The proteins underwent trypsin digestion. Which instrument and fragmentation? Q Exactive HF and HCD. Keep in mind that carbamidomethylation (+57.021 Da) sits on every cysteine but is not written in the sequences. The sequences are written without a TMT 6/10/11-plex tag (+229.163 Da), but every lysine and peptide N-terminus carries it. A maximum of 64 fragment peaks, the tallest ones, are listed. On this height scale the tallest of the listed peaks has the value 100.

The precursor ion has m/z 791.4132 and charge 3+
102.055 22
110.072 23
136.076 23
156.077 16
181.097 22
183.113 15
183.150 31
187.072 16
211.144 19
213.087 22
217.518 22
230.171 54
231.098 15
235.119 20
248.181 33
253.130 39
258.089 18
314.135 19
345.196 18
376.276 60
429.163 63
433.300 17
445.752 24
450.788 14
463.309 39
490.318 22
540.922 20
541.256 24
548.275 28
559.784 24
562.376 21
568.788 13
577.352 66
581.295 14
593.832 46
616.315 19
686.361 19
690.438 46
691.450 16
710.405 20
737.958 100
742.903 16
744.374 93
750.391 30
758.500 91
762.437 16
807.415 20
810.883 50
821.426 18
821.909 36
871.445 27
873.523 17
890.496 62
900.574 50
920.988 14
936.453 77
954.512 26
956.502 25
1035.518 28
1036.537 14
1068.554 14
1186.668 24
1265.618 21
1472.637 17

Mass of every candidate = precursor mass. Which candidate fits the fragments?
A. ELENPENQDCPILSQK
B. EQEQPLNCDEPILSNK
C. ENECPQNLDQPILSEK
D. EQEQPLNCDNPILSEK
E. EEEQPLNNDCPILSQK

The answer is EQEQPLNCDEPILSNK, option B. Totals of matched b and y ions: 1 for A, 10 for B, 1 for C, 5 for D and 1 for E.

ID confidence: 99%
Fragment ions:
ion	m/z
Imm-E	102.055
tag ion	230.171
y1+	376.276
y6++	450.788
y2+	490.318
y3+	577.352
b3+	616.315
y4+	690.438
b4+	744.374
y6+	900.574
b6+	954.512
b7+	1068.554